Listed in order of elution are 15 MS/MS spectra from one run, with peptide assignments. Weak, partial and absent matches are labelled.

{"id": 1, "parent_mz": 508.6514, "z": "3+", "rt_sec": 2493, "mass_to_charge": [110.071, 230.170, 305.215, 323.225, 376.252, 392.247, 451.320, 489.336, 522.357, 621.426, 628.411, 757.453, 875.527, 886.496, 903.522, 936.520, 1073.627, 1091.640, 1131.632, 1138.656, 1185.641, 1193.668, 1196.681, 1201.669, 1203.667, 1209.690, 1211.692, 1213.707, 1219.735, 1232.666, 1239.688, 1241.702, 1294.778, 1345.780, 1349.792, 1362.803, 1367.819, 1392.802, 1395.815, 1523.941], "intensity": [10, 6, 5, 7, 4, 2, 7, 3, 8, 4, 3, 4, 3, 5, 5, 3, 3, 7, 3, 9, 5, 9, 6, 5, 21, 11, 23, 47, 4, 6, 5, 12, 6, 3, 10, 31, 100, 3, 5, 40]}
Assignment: [TMTpro]-AIREEVAK[TMTpro]
Probability: 0.90
Formula: C55[13C]14H120N14[15N]4O19 | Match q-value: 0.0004 | Residues whose order the peaks leave open: none
Peak identities:
305.215 intact tag
323.225 b3²⁺
376.252 b1
451.320 y1
489.336 b2
522.357 y2
621.426 y3
628.411 b3-NH3
757.453 b4-NH3
875.527 a5
886.496 b5-NH3
903.522 b5
1073.627 b7
1523.941 precursor

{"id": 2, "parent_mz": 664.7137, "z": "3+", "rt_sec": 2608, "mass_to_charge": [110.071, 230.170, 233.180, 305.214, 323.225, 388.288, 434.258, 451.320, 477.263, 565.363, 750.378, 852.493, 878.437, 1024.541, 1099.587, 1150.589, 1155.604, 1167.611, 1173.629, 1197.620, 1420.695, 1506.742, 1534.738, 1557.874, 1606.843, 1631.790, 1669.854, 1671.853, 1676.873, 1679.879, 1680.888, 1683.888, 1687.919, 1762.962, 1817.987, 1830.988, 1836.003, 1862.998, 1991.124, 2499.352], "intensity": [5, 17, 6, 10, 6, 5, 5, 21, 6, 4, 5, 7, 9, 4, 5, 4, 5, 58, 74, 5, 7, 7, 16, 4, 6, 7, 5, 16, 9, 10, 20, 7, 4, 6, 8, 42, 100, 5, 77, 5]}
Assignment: [TMTpro]-ESLC[Carbamidomethyl]GK[TMTpro]EEK[TMTpro]
Probability: 0.90
Formula: C67[13C]21H149N15[15N]6O27S | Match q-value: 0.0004 | Residues whose order the peaks leave open: S2-E8
Peak identities:
305.214 intact tag
434.258 b1
451.320 y1

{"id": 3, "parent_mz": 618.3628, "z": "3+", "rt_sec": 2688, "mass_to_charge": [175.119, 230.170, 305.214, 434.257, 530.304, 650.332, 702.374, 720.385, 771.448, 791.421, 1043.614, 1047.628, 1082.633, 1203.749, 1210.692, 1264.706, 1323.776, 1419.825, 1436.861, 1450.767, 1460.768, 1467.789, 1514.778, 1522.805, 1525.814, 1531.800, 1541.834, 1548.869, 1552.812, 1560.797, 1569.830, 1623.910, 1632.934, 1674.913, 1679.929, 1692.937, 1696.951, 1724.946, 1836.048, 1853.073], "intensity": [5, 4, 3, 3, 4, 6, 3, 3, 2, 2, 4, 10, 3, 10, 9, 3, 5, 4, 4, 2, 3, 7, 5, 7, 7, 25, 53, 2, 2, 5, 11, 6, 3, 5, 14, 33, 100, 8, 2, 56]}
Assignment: [TMTpro]-ETDK[TMTpro]QILQNR
Probability: 0.90
Formula: C67[13C]14H139N19[15N]4O25 | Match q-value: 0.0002 | Residues whose order the peaks leave open: T2-D3, Q8-N9
Peak identities:
175.119 y1
305.214 intact tag
434.257 b1
530.304 y4
650.332 b3
771.448 y6
1082.633 b4
1203.749 y7
1210.692 b5
1323.776 b6
1419.825 y9
1436.861 b7
1853.073 precursor

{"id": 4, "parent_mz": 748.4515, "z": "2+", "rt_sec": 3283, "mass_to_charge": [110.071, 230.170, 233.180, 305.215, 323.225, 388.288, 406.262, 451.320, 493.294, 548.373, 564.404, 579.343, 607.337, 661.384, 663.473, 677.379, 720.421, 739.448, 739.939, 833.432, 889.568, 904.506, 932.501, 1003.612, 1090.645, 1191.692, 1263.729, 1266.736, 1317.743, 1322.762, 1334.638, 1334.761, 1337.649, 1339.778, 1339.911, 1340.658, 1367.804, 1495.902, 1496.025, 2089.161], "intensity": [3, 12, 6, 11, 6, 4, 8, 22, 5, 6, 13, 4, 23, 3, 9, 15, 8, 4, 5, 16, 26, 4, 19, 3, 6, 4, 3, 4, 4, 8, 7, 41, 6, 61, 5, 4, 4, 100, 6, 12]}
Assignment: [TMTpro]-TSNPEVLK[TMTpro]
Probability: 0.99
Formula: C54[13C]14H116N12[15N]4O20 | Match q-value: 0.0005 | Residues whose order the peaks leave open: P4-E5
Peak identities:
305.215 intact tag
406.262 b1
451.320 y1
493.294 b2
564.404 y2
579.343 a3
607.337 b3
663.473 y3
739.448 precursor-H2O²⁺
739.939 precursor-NH3²⁺
833.432 b5
889.568 y5
904.506 a6
932.501 b6
1003.612 y6
1090.645 y7
1495.902 precursor

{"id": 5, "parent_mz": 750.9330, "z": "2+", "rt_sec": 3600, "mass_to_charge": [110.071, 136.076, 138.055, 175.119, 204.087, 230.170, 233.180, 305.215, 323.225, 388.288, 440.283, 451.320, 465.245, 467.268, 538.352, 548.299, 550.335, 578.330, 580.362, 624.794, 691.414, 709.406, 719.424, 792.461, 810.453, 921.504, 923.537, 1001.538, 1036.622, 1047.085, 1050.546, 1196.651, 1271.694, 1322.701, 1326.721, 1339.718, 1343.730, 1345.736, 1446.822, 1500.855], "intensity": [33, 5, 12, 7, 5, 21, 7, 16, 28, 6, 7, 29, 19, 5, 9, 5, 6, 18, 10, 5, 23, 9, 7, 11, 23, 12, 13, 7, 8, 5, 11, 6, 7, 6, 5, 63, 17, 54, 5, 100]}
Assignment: [TMTpro]-C[Carbamidomethyl]IITEEK[TMTpro]
Probability: 0.99
Formula: C53[13C]14H115N11[15N]4O20S | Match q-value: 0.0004 | Residues whose order the peaks leave open: none
Peak identities:
305.215 intact tag
451.320 y1
465.245 b1
550.335 a2
578.330 b2
580.362 y2
691.414 b3
709.406 y3
792.461 b4
810.453 y4
921.504 b5
923.537 y5
1036.622 y6
1050.546 b6
1500.855 precursor

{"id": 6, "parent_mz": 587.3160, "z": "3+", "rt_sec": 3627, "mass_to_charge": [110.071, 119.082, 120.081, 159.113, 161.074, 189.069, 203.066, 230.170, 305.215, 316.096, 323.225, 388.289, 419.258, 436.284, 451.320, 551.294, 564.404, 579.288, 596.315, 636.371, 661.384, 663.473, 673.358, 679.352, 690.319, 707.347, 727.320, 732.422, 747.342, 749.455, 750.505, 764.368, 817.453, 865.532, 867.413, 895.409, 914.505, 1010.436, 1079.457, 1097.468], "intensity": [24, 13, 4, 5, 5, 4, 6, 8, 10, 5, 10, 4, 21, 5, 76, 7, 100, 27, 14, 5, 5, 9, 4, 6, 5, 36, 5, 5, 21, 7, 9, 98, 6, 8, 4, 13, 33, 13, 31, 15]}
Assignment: [TMTpro]-NC[Carbamidomethyl]QGMDSVIK[TMTpro]
Probability: 0.99
Formula: C61[13C]14H128N16[15N]4O23S2 | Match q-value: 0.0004 | Residues whose order the peaks leave open: none
Peak identities:
161.074 int. GM-CO
189.069 int. GM
203.066 int. DS
305.215 intact tag
419.258 b1
451.320 y1
551.294 a2
564.404 y2
579.288 b2
663.473 y3
679.352 a3
690.319 b3-NH3
707.347 b3
747.342 b4-NH3
750.505 y4
764.368 b4
865.532 y5
867.413 a5
895.409 b5
1010.436 b6
1079.457 b7-H2O
1097.468 b7

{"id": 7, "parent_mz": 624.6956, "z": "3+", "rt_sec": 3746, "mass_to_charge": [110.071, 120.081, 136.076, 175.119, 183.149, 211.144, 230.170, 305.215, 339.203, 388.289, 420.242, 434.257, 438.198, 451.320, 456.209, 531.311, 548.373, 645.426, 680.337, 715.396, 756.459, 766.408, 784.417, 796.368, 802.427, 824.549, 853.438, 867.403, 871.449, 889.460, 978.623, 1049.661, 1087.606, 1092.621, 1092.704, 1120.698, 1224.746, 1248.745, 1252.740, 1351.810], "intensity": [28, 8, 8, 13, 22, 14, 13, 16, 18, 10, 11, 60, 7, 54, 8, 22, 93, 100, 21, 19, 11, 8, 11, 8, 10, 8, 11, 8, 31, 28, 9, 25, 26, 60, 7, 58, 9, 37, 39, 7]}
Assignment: [TMTpro]-EPPSSSPLQPPK[TMTpro]
Probability: 0.99
Formula: C72[13C]14H140N16[15N]4O25 | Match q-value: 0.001 | Residues whose order the peaks leave open: P3-S4, P7-Q9
Peak identities:
183.149 int. PL-CO
211.144 int. PL
305.215 intact tag
339.203 int. PLQ
434.257 b1
451.320 y1
456.209 int. PPSSS
531.311 b2
548.373 y2
645.426 y3
715.396 b4
756.459 y4-NH3
784.417 b5-H2O
802.427 b5
871.449 b6-H2O
889.460 b6

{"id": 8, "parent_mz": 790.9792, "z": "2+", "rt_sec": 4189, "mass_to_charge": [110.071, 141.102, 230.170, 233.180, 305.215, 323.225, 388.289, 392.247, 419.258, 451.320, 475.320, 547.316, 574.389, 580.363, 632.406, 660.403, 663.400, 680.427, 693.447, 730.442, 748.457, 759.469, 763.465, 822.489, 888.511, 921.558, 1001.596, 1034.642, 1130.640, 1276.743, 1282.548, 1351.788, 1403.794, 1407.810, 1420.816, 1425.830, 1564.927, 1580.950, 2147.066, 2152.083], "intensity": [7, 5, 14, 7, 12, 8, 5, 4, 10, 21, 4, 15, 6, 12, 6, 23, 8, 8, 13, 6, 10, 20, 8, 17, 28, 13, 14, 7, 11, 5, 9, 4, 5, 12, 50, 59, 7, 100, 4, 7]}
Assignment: [TMTpro]-NQLVEIEK[TMTpro]
Probability: 0.99
Formula: C58[13C]14H123N13[15N]4O21 | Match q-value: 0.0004 | Residues whose order the peaks leave open: none
Peak identities:
305.215 intact tag
419.258 b1
451.320 y1
547.316 b2
580.363 y2
632.406 a3
660.403 b3
693.447 y3
759.469 b4
822.489 y4
888.511 b5
921.558 y5
1001.596 b6
1034.642 y6
1130.640 b7
1580.950 precursor

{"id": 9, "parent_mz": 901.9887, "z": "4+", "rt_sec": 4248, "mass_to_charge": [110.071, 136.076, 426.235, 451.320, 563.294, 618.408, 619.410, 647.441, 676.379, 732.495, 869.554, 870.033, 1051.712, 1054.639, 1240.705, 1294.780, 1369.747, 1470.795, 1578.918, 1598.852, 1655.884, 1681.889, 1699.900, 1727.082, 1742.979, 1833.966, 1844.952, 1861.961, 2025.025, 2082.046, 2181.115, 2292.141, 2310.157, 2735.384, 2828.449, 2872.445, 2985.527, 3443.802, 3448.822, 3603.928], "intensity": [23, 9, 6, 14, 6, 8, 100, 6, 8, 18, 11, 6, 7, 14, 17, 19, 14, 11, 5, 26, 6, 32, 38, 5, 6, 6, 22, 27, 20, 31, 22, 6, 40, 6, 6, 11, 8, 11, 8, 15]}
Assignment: [TMTpro]-K[TMTpro]TTDADETQTYYGVEPSLQHLPAK[TMTpro]
Probability: 0.99
Formula: C142[13C]21H257N33[15N]6O51 | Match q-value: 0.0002 | Residues whose order the peaks leave open: K1-D4, A5-D6, Y12-E15, P16-Q19, P22-A23
Peak identities:
110.071 imm H
136.076 imm Y
426.235 int. PSLQ
451.320 y1
563.294 int. PSLQH
619.410 y3
676.379 b7-H2O²⁺
732.495 y4
869.554 y5
1054.639 b4
1240.705 b6
1294.780 y9
1369.747 b7
1470.795 b8
1598.852 b9
1681.889 b10-H2O
1699.900 b10
1742.979 y13
1844.952 b11-H2O

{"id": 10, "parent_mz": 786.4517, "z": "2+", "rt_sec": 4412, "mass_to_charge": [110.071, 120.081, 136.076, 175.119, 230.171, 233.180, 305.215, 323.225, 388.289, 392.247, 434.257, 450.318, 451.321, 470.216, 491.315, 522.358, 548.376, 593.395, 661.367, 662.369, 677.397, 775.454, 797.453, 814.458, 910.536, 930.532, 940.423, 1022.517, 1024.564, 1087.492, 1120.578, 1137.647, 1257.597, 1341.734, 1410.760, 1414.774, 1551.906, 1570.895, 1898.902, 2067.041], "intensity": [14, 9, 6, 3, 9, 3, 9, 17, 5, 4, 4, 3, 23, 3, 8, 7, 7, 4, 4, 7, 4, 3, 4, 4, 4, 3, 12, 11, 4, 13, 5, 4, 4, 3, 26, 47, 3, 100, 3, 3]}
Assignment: [TMTpro]-EIDISC[Carbamidomethyl]VK[TMTpro]
Probability: 0.90
Formula: C56[13C]14H120N12[15N]4O21S | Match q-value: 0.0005 | Residues whose order the peaks leave open: I2-D3, S5-C6
Peak identities:
305.215 intact tag
434.257 b1
451.321 y1
662.369 b3
775.454 b4
797.453 y4
910.536 y5
1022.517 b6

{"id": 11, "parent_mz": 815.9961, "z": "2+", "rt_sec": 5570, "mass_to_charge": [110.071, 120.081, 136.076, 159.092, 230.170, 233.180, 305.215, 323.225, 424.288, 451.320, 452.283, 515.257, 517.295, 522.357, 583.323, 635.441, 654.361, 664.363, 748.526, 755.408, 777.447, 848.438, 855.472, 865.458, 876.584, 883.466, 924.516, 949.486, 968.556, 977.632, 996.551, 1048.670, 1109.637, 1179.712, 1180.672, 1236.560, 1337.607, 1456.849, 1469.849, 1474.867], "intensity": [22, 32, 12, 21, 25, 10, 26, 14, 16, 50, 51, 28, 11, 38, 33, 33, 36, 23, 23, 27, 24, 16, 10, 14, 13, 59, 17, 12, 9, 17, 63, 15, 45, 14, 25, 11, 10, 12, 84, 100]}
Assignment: [TMTpro]-FMATQLLAK[TMTpro]
Probability: 0.99
Formula: C63[13C]14H129N13[15N]4O18S | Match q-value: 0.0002 | Residues whose order the peaks leave open: none
Peak identities:
120.081 imm F
305.215 intact tag
424.288 a1
451.320 y1
452.283 b1
522.357 y2
583.323 b2
635.441 y3
654.361 b3
748.526 y4
755.408 b4
855.472 a5
865.458 b5-H2O
876.584 y5
883.466 b5
968.556 a6
977.632 y6
996.551 b6
1048.670 y7
1109.637 b7
1179.712 y8
1180.672 b8

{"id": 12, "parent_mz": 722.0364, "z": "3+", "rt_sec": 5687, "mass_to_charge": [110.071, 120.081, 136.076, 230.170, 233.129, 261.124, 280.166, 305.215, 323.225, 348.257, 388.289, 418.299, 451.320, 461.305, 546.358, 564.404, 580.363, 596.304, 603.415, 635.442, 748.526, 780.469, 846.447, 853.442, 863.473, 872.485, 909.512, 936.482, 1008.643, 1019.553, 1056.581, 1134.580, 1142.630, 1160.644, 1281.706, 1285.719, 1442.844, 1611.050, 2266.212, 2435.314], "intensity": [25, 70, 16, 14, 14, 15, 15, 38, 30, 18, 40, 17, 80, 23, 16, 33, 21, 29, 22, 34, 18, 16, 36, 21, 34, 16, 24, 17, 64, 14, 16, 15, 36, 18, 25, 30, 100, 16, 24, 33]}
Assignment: [TMTpro]-SGM[Oxidation]ISGLDFSDVM[Oxidation]VTIR
Probability: 0.60
Peak identities:
120.081 imm F
305.215 intact tag
596.304 b3
853.442 b6
872.485 y8-CH4SO
936.482 y8
1019.553 y9-CH4SO
1134.580 y10-CH4SO

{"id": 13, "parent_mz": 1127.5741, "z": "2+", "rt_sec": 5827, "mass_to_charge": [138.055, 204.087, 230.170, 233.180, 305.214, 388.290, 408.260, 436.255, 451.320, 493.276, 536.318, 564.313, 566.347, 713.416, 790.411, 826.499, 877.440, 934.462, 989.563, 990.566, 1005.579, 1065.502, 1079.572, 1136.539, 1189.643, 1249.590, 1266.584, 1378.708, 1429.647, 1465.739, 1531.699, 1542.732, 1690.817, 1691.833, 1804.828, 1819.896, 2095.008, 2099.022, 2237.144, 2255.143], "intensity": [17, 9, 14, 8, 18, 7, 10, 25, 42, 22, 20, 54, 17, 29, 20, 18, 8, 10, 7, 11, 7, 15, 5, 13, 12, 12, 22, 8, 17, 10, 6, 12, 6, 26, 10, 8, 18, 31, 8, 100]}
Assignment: [TMTpro]-MGAPESGMAEYLFDK[TMTpro]
Probability: 0.99
Formula: C88[13C]14H158N18[15N]4O30S2 | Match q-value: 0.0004 | Residues whose order the peaks leave open: P4-E5
Peak identities:
305.214 intact tag
408.260 a1
436.255 b1
451.320 y1
493.276 b2
536.318 a3
564.313 b3
566.347 y2
713.416 y3
790.411 b5
826.499 y4
877.440 b6
934.462 b7
989.563 y5
1065.502 b8
1136.539 b9
1189.643 y7
1690.817 y12

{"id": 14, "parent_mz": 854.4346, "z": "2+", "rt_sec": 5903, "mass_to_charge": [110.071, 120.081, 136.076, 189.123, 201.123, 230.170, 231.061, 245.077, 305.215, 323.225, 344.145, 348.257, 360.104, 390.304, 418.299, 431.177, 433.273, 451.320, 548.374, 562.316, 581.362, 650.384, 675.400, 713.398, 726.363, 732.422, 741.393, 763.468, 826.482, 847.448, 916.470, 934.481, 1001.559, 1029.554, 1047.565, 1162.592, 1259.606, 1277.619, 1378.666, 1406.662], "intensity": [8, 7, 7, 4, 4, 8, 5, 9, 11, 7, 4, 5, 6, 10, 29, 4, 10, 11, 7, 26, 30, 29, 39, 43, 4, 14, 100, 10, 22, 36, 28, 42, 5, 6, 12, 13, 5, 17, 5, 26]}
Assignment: [TMTpro]-QELGDSLDDEIAV
Probability: 0.99
Formula: C66[13C]7H119N15[15N]2O29 | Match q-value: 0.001 | Residues whose order the peaks leave open: A12-V13
Peak identities:
189.123 y2
201.123 int. SL
231.061 int. DD
245.077 int. DE
305.215 intact tag
344.145 int. LDD
360.104 int. DDE
431.177 int. DSLD
433.273 b1
562.316 b2
675.400 b3
732.422 b4
847.448 b5
916.470 b6-H2O
934.481 b6
1029.554 b7-H2O
1047.565 b7
1162.592 b8
1259.606 b9-H2O
1277.619 b9
1378.666 a10
1406.662 b10

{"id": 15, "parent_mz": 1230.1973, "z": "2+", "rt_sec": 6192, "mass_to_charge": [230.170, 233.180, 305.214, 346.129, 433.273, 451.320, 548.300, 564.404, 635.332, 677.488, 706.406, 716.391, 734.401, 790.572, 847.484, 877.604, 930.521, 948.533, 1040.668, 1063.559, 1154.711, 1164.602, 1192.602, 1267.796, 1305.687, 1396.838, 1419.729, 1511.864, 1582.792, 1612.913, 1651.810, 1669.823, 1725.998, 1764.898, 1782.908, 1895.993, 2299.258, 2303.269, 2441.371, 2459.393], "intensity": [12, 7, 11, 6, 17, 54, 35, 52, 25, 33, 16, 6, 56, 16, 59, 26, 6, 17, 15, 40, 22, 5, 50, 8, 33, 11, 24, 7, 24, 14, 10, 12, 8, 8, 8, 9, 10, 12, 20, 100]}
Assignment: [TMTpro]-QDSVITDEINYSLILK[TMTpro]
Probability: 0.99
Formula: C98[13C]14H185N21[15N]4O35 | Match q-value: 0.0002 | Residues whose order the peaks leave open: none
Peak identities:
305.214 intact tag
433.273 b1
451.320 y1
548.300 b2
564.404 y2
635.332 b3
677.488 y3
706.406 a4
716.391 b4-H2O
734.401 b4
790.572 y4
847.484 b5
877.604 y5
930.521 b6-H2O
948.533 b6
1040.668 y6
1063.559 b7
1154.711 y7
1164.602 a8
1192.602 b8
1267.796 y8
1305.687 b9
1396.838 y9
1419.729 b10
1511.864 y10
1582.792 b11
1612.913 y11
1651.810 b12-H2O
1669.823 b12
1725.998 y12
1764.898 b13-H2O
1782.908 b13
1895.993 b14
2459.393 precursor

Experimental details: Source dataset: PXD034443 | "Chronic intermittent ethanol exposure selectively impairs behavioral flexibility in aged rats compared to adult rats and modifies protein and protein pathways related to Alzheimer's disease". The material is from Rattus norvegicus. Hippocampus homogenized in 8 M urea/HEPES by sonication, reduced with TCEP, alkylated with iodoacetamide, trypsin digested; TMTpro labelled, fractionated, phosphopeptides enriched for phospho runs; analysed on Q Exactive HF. Experimental condition: material: hippocampus; time: young adult (8 weeks old at start); tmt mix: ethanol gavage and water gavage rats; fraction: 1. Enzymatic digestion was performed using trypsin. Spectra were acquired on Q Exactive HF.